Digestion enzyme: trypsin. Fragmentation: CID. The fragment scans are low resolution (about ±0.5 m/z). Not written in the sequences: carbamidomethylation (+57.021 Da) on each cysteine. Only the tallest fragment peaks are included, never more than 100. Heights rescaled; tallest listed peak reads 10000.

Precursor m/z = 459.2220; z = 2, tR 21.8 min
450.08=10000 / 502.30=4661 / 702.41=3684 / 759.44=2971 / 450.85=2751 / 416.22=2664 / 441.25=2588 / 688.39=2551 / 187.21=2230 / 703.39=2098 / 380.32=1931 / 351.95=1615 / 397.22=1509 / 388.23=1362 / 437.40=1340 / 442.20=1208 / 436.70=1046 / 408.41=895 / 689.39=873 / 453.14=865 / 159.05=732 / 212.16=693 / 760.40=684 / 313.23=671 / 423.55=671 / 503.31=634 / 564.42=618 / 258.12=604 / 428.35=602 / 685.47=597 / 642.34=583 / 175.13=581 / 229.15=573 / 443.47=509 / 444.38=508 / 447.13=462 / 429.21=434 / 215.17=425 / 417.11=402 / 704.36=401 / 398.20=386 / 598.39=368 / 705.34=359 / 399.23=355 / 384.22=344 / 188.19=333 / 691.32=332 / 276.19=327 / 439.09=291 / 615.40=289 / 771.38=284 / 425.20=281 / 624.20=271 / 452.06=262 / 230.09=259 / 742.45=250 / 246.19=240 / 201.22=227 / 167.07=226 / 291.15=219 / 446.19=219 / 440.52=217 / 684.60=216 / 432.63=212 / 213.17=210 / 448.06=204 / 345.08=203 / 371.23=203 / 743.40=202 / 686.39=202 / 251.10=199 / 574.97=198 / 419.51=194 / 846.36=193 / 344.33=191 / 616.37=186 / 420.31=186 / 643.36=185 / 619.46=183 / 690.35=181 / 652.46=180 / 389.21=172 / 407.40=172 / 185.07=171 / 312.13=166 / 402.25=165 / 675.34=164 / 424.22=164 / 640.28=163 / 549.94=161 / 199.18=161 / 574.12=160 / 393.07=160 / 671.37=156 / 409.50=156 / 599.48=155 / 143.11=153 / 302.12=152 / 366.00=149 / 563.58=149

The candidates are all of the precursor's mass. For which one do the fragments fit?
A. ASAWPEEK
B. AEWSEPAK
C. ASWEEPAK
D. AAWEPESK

ASAWPEEK, candidate A.

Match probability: 0.99
Interpreted peaks: 212.16 [b(3)-H2O], 276.19 [y(2)], 380.32 [y(6)++], 388.23 [y(3)-NH3 or a(4)], 416.22 [b(4)], 417.11 [b(4) isotope], 450.08 [prec-H2O++], 502.30 [y(4)], 503.31 [y(4) isotope], 642.34 [b(6)], 643.36 [b(6) isotope], 688.39 [y(5)], 689.39 [y(5) isotope], 759.44 [y(6)], 760.40 [y(6) isotope], 771.38 [b(7)]